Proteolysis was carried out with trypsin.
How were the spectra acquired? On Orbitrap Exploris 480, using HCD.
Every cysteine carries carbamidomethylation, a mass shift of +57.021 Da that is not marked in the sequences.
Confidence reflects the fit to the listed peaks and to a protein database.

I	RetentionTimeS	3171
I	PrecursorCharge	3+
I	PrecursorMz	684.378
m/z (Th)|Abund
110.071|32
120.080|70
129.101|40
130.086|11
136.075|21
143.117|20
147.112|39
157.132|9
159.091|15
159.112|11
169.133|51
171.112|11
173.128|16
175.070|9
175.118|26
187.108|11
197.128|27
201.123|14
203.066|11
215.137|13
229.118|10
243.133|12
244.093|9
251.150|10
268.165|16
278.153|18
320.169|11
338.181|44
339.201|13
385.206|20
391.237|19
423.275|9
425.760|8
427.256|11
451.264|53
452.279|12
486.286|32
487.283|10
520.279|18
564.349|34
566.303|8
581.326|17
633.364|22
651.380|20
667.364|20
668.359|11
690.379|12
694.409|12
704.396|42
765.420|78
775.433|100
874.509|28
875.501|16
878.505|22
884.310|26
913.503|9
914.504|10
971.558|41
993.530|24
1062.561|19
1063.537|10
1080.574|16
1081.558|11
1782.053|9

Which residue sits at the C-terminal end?
K, that is, lysine.

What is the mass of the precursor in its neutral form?
It comes to 2050.112 Da, via (m/z − 1.00728) × 3.

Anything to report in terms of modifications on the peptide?
No reportable modification.

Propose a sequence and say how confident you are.
SLHLLSGGIDSPVAAIELMK
Reliability: 0.99

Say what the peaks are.
110.071 -> imm. H | 129.101 -> y1-H2O | 130.086 -> y1-NH3 | 143.117 -> internal GI-CO | 147.112 -> y1 | 169.133 -> internal PV-CO | 171.112 -> internal GI | 173.128 -> a2 | 175.070 -> internal DS-CO | 197.128 -> internal PV | 201.123 -> b2 | 203.066 -> internal DS | 215.137 -> internal IE-CO | 229.118 -> internal ID | 243.133 -> internal IE | 251.150 -> internal LH | 268.165 -> internal PVA | 278.153 -> y2 | 320.169 -> b3-H2O | 338.181 -> b3 | 339.201 -> internal PVAA | 385.206 -> internal AAIE | 391.237 -> y3 | 427.256 -> internal AIEL | 451.264 -> b4 | 486.286 -> y9^2+ | 520.279 -> y4 | 564.349 -> b5 | 581.326 -> internal PVAAIE | 633.364 -> y5 | 651.380 -> b6 | 704.396 -> y6 | 765.420 -> b8 | 775.433 -> y7 | 874.509 -> y8 | 878.505 -> b9 | 971.558 -> y9 | 993.530 -> b10 | 1062.561 -> b11-H2O | 1080.574 -> b11

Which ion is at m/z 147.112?
Assignment for m/z 147.112: y1, i.e. the last residue (K), charge 1+.